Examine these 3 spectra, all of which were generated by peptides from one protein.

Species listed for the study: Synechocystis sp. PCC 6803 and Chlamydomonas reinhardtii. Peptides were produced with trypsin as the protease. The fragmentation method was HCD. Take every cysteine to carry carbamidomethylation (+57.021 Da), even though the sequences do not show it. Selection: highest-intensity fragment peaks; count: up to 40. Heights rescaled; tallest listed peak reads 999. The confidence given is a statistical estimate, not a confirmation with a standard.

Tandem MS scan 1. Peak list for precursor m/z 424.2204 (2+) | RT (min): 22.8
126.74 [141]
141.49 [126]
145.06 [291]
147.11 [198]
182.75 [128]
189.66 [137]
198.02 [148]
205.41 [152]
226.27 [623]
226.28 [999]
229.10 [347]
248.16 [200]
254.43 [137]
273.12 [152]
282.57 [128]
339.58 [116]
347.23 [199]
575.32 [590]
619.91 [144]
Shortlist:
* SGQPMVTK (0.98)
Marked peaks:
| m/z | ion |
|---|---|
| 145.06 | b2+ |
| 147.11 | y1+ |
| 248.16 | y2+ |
| 273.12 | b3+ |
| 347.23 | y3+ |
| 575.32 | y5+ |

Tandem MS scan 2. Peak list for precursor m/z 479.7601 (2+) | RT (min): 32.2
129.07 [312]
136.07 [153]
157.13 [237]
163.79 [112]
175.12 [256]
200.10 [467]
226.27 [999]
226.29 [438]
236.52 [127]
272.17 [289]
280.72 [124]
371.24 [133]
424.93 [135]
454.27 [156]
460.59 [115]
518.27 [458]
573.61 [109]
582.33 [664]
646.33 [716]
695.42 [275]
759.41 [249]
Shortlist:
* AGAIQM[Oxidation]VPR (0.99)
Marked peaks:
| m/z | ion |
|---|---|
| 129.07 | b2+ |
| 175.12 | y1+ |
| 200.10 | b3+ |
| 272.17 | y2+ |
| 371.24 | y3+ |
| 454.27 | y4-CH4SO+ |
| 518.27 | y4+ |
| 582.33 | y5-CH4SO+ |
| 646.33 | y5+ |
| 695.42 | y6-CH4SO+ |
| 759.41 | y6+ |

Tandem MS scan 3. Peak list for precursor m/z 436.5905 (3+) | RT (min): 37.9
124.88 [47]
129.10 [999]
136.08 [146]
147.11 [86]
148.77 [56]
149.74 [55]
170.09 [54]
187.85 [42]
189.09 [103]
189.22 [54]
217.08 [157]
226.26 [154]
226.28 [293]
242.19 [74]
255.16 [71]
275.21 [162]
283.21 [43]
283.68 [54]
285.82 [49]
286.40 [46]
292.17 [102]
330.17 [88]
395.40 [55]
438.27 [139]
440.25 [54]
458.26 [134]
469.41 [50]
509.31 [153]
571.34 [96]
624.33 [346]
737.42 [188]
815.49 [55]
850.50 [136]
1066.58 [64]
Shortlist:
* LKSEILDAYKK (0.99)
Marked peaks:
| m/z | ion |
|---|---|
| 129.10 | y1-H2O+ |
| 136.08 | imm(Y) |
| 147.11 | y1+ |
| 189.09 | internal SE-CO |
| 217.08 | internal SE |
| 242.19 | b2+ |
| 255.16 | y4++ |
| 275.21 | y2+ |
| 292.17 | internal YK |
| 330.17 | internal SEI |
| 438.27 | y3+ |
| 440.25 | b4-H2O+ |
| 458.26 | b4+ |
| 509.31 | y4+ |
| 571.34 | b5+ |
| 624.33 | y5+ |
| 737.42 | y6+ |
| 850.50 | y7+ |
| 1066.58 | y9+ |

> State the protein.
Small ribosomal subunit protein uS7c (rps7, P48267, Chlamydomonas reinhardtii).

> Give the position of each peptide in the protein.
AGAIQMVPR (81-89), SGQPMVTK (113-120), LKSEILDAYKK (121-131).

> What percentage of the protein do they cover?
They cover 28 of 168 residues (17%).